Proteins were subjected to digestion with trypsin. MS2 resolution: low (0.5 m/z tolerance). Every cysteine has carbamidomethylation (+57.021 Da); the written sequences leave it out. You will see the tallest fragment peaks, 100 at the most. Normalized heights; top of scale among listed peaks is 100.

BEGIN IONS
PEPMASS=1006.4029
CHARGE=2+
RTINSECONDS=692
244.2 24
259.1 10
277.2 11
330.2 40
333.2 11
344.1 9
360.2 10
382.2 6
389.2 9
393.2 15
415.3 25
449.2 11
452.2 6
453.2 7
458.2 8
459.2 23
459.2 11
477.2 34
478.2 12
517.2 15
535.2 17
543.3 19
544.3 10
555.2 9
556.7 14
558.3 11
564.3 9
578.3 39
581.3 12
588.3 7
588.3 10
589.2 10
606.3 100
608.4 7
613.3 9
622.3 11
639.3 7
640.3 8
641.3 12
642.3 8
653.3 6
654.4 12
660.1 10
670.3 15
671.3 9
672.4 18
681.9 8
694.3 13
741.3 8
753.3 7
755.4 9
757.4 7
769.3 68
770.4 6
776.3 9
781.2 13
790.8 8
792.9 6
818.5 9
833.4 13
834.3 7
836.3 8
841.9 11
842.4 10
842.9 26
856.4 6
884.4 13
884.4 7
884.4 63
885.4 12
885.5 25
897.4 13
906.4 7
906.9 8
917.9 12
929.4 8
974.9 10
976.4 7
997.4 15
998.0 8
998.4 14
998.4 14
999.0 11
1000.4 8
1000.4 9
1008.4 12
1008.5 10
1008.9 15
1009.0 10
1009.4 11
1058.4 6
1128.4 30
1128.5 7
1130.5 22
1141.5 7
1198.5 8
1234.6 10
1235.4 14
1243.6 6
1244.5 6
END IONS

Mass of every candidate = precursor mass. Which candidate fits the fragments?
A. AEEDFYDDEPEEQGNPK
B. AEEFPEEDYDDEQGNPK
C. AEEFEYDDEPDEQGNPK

Answer: C

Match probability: 99%
Interpreted peaks:
244.2 → y2
415.3 → y4
543.3 → y5
672.4 → y6
884.4 → y8
1243.6 → y11
622.3 → y11^2
841.9 → y14^2
906.4 → y15^2
330.2 → b3
477.2 → b4
606.3 → b5
769.3 → b6
654.4 → y6-H2O
459.2 → b4-H2O
588.3 → b5-H2O
449.2 → a4
578.3 → a5
741.3 → a6
856.4 → a7
1128.4 → y10 or b9
997.4 → precursor-H2O^2
478.2 → b4 iso1
885.4 → y8 iso1